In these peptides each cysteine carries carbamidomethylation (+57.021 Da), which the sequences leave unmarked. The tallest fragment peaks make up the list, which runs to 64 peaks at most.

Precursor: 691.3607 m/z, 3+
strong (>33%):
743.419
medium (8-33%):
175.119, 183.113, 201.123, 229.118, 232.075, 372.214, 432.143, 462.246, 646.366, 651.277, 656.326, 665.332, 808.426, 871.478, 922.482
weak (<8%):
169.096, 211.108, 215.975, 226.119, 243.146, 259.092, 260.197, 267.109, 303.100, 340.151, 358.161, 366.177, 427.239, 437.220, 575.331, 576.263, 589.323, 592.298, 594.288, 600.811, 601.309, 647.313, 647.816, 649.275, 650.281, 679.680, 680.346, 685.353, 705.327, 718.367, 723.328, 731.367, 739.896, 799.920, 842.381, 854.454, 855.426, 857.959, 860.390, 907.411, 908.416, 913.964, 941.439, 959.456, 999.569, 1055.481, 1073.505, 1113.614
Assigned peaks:
y1: 175.119
y3: 462.246
y4: 575.331
y5: 646.366
y6: 743.419
y6^2: 372.214
y7: 871.478
y8: 999.569
y9: 1113.614
y12^2: 739.896
y13^2: 808.426
y14^2: 857.959
y15^2: 922.482
b2: 229.118
b3: 358.161
b5: 594.288
b6: 723.328
b7: 860.390
b8: 959.456
b9: 1073.505
b11^2: 665.332
y7-17: 854.454
y7-18^2: 427.239
y13-17^2: 799.920
y15-17^2: 913.964
b2-18: 211.108
b3-18: 340.151
b7-18: 842.381
b8-18: 941.439
b9-18: 1055.481
b10-18^2: 592.298
b11-18^2: 656.326
a2: 201.123
p-18^3: 685.353
int PA: 169.096
int QP: 226.119
int NK: 243.146
int HE: 267.109
int EVH: 366.177
Top candidate: EVEVHEHVNKQPAIWTR - 99%
Bond coverage: 14 of 16

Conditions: organism=Giardia duodenalis assemblage B. Sample conditions: strain: WBC6; material: trophozoites; genotype: wild type (untransfected); medium: modified TYI-S-33. Proteins were subjected to digestion with trypsin. Run on Q Exactive HF, fragmented with HCD.